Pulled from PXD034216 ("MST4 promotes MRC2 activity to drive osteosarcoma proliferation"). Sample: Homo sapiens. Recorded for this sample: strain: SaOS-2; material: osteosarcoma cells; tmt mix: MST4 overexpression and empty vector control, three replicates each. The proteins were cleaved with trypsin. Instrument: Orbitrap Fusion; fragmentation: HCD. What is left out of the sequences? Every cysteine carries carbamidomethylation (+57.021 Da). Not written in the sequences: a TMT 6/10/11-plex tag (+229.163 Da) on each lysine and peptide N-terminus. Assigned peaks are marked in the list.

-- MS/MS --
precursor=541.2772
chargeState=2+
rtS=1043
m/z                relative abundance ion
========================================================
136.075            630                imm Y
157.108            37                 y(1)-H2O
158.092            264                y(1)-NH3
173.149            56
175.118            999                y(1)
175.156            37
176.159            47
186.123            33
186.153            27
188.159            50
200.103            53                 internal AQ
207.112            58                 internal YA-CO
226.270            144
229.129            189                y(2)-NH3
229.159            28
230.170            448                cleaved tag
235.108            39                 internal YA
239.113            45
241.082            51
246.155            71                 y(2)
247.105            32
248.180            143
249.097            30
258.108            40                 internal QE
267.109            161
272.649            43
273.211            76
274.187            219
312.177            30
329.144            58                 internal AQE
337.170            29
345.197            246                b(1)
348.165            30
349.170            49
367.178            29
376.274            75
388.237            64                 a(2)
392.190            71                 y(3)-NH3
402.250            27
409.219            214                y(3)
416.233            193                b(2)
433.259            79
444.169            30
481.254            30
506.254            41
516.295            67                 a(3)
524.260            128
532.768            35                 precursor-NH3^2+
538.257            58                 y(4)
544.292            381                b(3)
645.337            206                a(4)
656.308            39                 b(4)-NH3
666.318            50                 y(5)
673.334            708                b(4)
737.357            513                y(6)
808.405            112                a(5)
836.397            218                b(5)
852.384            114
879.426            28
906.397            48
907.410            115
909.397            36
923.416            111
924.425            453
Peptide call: DAQEYAR (firm)
Modifications: only the fixed ones; Elemental formula: C43[13C]4H73N12[15N]O16; Intensity explained: 69%; Bond coverage: 6 of 6; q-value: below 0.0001; Protein: Intraflagellar transport protein 88 homolog (IFT88, Q13099); Organism: Homo sapiens; Measured neutral mass: 1080.540 Da; Order not fixed by the main ion series: none